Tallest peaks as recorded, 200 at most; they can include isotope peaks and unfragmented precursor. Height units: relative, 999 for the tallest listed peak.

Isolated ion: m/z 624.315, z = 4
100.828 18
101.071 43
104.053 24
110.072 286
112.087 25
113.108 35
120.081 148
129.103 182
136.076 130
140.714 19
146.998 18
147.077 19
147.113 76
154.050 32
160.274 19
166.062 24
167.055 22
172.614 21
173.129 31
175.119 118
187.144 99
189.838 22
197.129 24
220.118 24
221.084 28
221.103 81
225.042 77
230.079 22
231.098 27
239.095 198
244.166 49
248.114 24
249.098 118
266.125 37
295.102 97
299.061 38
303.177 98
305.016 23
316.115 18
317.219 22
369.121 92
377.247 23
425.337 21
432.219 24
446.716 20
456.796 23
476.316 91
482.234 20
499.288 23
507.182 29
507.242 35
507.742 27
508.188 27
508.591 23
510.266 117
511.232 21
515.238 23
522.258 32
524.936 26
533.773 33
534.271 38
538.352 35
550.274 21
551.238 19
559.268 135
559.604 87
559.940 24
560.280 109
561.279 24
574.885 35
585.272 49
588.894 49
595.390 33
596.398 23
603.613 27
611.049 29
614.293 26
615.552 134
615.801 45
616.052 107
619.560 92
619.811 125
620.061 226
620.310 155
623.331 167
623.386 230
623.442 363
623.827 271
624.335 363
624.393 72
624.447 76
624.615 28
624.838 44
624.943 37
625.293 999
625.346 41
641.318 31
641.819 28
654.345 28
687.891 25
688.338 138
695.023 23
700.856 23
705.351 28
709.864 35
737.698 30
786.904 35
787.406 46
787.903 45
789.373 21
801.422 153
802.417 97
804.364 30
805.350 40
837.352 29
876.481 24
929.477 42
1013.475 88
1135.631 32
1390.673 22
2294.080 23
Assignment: QHEELANVHQLQHQLQQEQR via the M+1 peak - good, 90%
Modified residues: none
Monoisotopic mass: 2492.2269 Da
From protein: Rho guanine nucleotide exchange factor 28 (ARHGEF28, Q8N1W1)
Protein positions: 1433-1452
Observed mass: 2493.231 Da (M+1 peak)
Residues the ladder does not order: Q1-H2, E3-V8, H9-Q10, L11-Q12
What each peak is: y1+ = 175.12, y2+ = 303.18, y3+ = 432.22, y4+ = 560.28, y5+ = 688.34, y6+ = 801.42, y7+ = 929.48, y8++ = 533.77, y10++ = 654.35, y12++ = 786.90, y12+++ = 524.94, b2+ = 266.13, b13+++ = 522.26, y11-NH3++ = 709.86, b2-H2O+ = 248.11, b2-NH3+ = 249.10, b4-NH3+ = 507.18, b7-H2O+ = 804.36, b7-NH3+ = 805.35, b10-NH3++ = 585.27, b11-H2O++ = 641.32, b12-H2O++ = 705.35, a1+ = 101.07, parent-H2O++++ = 619.56, parent-NH3++++ = 619.81, imm H = 110.07, imm R-NH3 = 112.09, b4-NH3+ M+1 = 508.19, y8++ M+1 = 534.27, y4+ M+1 = 561.28, parent-NH3++++ M+1 = 620.06, parent-NH3++++ M+2 = 620.31, b11-H2O++ M+1 = 641.82, y12++ M+1 = 787.41, y12++ M+2 = 787.90

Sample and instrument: Sample origin: Homo sapiens. Sample conditions: material: kidney tissue; method: LC-MS/MS, Q Exactive HF. Proteins were digested with trypsin. Tandem mass spectra were obtained by HCD.